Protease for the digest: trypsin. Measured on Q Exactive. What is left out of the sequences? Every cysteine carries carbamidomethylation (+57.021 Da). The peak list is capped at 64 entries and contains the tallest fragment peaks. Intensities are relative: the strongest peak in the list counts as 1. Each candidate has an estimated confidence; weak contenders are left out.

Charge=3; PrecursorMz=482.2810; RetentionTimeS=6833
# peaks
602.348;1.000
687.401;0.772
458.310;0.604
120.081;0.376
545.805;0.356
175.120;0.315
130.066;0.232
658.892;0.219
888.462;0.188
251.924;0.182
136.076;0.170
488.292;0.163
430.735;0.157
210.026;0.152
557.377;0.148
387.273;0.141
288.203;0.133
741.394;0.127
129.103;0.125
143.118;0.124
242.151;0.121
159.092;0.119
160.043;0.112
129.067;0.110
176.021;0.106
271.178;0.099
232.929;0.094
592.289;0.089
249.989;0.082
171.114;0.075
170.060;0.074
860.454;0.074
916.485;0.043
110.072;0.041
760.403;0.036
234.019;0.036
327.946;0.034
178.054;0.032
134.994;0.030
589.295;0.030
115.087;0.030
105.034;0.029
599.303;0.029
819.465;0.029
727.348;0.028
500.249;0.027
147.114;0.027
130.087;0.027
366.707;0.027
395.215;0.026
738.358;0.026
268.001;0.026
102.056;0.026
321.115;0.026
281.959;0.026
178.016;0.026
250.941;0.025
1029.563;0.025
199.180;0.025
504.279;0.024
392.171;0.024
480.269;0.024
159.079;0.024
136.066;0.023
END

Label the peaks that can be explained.
- 175.120: y1
- 288.203: y2
- 387.273: y3
- 458.310: y4
- 557.377: y5
- 488.292: y8(2+)
- 545.805: y9(2+)
- 602.348: y10(2+)
- 658.892: y11(2+)
- 687.401: y12(2+)
- 129.067: b2
- 242.151: b3
- 741.394: b7
- 888.462: b8
- 271.178: y2-NH3
- 143.118: GL-CO internal
- 171.114: GL internal
- 500.249: LDRD internal
- 120.081: Imm-F

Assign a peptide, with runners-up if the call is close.
AGLLDRDFVAVIR
Conf.: very high

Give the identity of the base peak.
At m/z 602.348 the ion is y10(2+), which denotes the last 10 residues (LDRDFVAVIR), charge 2+.

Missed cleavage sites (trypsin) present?
1 in total, after R6.

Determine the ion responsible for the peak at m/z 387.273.
m/z: 387.273 | Ion: y3 | Description: the last 3 residues (VIR), charge 1+

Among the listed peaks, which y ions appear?
y1, y2, y3, y4, y5, y8, y9, y10, y11 and y12.